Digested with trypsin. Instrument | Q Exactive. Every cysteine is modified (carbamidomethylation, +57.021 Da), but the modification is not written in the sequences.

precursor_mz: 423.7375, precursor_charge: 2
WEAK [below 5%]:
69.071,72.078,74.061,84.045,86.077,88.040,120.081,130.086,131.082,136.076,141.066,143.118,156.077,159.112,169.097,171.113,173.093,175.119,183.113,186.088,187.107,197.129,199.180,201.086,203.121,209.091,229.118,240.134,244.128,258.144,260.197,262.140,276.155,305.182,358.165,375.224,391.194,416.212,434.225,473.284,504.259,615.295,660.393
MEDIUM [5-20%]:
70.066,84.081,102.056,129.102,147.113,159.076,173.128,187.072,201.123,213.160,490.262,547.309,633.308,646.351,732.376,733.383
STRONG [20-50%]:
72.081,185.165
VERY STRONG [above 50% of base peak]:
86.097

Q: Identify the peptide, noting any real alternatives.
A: ISGVVSER (probable, 95%)

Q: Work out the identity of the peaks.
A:
mz,ion
86.097,immonium L/I
72.081,immonium V
733.383,y7
646.351,y6
173.128,a2
201.123,b2
490.262,y4
102.056,immonium E
84.045,immonium E-H2O
258.144,b3
240.134,b3-H2O
159.112,internal-VS-CO
391.194,y3
175.119,y1
244.128,internal-SGV
169.097,internal-VS-H2O
187.107,internal-VS
183.113,b2-H2O